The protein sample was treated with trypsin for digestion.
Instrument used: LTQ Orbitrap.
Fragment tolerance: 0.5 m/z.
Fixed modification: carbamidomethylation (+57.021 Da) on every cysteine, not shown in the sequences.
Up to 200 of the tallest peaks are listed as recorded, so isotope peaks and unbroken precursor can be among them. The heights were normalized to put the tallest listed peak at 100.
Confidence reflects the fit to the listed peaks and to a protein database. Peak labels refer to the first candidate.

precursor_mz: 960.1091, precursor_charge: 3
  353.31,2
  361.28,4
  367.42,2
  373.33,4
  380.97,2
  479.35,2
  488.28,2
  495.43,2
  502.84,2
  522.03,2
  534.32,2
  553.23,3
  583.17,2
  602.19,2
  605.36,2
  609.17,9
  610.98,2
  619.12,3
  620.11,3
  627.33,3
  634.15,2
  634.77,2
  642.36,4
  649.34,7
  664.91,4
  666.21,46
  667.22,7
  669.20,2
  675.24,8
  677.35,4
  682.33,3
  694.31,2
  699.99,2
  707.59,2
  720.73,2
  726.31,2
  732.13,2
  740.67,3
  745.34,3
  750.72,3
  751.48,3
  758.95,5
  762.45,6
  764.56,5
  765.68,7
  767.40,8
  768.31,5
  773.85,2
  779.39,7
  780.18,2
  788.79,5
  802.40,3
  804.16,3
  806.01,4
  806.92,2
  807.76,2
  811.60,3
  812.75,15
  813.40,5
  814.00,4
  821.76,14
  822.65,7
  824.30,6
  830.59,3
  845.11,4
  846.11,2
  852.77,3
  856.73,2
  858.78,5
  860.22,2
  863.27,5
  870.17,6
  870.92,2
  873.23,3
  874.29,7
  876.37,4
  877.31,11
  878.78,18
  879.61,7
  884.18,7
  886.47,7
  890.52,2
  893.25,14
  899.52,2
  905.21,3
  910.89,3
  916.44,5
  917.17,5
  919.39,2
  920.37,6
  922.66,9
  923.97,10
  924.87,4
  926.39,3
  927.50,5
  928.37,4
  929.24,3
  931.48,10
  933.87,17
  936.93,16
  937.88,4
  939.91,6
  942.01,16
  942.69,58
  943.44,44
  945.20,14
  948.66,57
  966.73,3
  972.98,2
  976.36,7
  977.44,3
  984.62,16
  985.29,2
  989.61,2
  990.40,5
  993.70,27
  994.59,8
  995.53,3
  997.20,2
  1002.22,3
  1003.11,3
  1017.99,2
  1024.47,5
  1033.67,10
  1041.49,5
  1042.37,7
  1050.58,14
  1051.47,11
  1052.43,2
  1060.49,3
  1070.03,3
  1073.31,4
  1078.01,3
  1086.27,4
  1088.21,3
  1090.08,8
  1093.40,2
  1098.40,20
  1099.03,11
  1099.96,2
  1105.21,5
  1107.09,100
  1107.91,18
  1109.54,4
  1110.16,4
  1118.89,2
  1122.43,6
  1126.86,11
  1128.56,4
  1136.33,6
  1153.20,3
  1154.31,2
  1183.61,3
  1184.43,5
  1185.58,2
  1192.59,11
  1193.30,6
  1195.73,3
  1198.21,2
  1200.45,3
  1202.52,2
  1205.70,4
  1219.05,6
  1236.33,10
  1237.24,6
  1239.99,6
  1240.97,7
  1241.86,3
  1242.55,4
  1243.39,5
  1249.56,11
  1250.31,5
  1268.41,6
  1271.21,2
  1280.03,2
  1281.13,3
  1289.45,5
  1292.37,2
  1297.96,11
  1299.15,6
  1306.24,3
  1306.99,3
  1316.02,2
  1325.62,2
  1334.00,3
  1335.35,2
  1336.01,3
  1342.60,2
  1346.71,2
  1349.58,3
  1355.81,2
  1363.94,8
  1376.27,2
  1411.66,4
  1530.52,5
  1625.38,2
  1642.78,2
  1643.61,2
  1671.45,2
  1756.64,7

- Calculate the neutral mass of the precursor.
  2877.305 Da [(m/z − 1.00728) × 3].

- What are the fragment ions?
  y6 = 666.21, y7 = 779.39, y8 = 893.25, y11 = 1236.33, y16^2 = 945.20, b9 = 990.40, b14 = 1642.78, b14^2 = 821.76, b15^2 = 878.78, b16^2 = 942.69, b18^2 = 1050.58, b19^2 = 1107.09, b21^2 = 1192.59, b24^2 = 1363.94, b16-H2O^2 = 933.87, b17-H2O^2 = 984.62, y5 or b6 = 609.17, b17^2 or y17-H2O^2 = 993.70, b19-H2O^2 or b19-NH3^2 = 1098.40, b23-H2O^2 or b23-NH3^2 = 1297.96, y6 M+1 = 667.22, y11 M+1 = 1237.24

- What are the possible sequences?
    NPGIQVHEDYDCTLNQTNIGNNNNK[+6.0201] [almost certain]

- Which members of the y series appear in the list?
  y6, y7, y8, y11 and y16.

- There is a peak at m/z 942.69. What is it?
  m/z 942.69 is labelled b16^2, which refers to the first 16 residues (NPGIQVHEDYDCTLNQ), charge 2+.

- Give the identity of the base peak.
  What appears at m/z 1107.09 is b19^2, namely the first 19 residues (NPGIQVHEDYDCTLNQTNI), charge 2+.